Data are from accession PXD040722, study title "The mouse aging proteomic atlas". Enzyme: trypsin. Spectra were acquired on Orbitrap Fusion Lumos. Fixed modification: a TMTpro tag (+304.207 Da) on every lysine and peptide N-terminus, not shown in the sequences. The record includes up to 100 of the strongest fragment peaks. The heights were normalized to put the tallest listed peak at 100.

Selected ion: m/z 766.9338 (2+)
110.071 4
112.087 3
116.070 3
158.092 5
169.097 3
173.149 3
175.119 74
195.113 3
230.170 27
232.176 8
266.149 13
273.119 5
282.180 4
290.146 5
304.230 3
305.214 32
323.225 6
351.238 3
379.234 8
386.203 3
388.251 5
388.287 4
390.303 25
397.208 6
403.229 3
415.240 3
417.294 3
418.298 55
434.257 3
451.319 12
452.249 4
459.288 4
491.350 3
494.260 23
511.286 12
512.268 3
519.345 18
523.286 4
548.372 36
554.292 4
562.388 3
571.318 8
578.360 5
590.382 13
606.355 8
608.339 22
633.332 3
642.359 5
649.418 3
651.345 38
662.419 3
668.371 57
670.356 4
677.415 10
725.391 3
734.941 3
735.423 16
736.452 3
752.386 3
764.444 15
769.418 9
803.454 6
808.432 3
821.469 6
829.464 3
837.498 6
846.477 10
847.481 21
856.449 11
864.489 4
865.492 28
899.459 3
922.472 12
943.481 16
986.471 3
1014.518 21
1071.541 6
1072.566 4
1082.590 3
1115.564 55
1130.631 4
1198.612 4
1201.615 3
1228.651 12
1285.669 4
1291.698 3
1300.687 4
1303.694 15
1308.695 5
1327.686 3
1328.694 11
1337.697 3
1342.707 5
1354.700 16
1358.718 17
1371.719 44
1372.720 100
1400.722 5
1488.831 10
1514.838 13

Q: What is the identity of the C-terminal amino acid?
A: It is arginine (R).

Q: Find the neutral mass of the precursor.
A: M = (m/z − 1.00728) × 2 = 1531.853 Da.

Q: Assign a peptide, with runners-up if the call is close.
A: LTASSTPPALDR 99%

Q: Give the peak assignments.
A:
112.09: imm R-NH3
158.09: y1-NH3+
169.10: internal-PA
175.12: y1+
195.11: internal-PP
266.15: internal-PPA
273.12: y2-NH3+
282.18: internal-PAL
290.15: y2+
305.21: whole tag
379.23: internal-PPAL
386.20: y3-NH3+
390.30: a1+
397.21: internal-PALD
403.23: y3+
418.30: b1+
491.35: a2+
494.26: internal-PPALD
519.35: b2+
554.29: y5-NH3+
562.39: a3+
571.32: y5+
590.38: b3+
649.42: a4+
651.35: y6-NH3+
668.37: y6+
677.42: b4+
736.45: a5+
752.39: y7-NH3+
764.44: b5+
769.42: y7+
837.50: a6+
847.48: b6-H2O+
856.45: y8+
865.49: b6+
943.48: y9+
1014.52: y10+
1115.56: y11+
1130.63: b9+

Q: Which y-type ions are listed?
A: y1, y2, y3, y5, y6, y7, y8, y9, y10 and y11.

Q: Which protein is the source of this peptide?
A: Exportin-4 (Xpo4, Q9ESJ0), residues 1116 to 1127.

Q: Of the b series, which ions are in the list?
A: b1, b2, b3, b4, b5, b6 and b9.

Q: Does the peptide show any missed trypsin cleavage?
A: No site was missed.